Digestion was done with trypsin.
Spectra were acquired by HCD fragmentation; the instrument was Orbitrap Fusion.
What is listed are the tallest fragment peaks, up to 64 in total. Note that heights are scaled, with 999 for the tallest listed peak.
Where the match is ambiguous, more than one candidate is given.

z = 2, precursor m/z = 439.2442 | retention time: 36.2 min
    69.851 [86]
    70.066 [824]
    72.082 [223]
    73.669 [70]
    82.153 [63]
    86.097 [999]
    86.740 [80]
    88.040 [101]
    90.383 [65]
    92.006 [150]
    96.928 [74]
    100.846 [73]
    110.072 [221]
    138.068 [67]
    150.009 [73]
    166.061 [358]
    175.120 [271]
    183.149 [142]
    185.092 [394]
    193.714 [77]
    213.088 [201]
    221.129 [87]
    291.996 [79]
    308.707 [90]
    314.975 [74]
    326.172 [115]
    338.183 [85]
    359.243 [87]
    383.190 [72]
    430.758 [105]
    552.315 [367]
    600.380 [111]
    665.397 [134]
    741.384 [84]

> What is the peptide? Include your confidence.
DPLLTYR, high, 85%

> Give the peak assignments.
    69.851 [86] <?>
    70.066 [824] <immonium P>
    72.082 [223] <?>
    73.669 [70] <?>
    82.153 [63] <?>
    86.097 [999] <immonium L/I>
    86.740 [80] <?>
    88.040 [101] <a1>
    90.383 [65] <?>
    92.006 [150] <?>
    96.928 [74] <?>
    100.846 [73] <?>
    110.072 [221] <?>
    138.068 [67] <?>
    150.009 [73] <?>
    166.061 [358] <?>
    175.120 [271] <y1>
    183.149 [142] <?>
    185.092 [394] <a2>
    193.714 [77] <?>
    213.088 [201] <b2>
    221.129 [87] <?>
    291.996 [79] <?>
    308.707 [90] <?>
    314.975 [74] <?>
    326.172 [115] <b3>
    338.183 [85] <y2>
    359.243 [87] <?>
    383.190 [72] <?>
    430.758 [105] <?>
    552.315 [367] <y4>
    600.380 [111] <?>
    665.397 [134] <y5>
    741.384 [84] <?>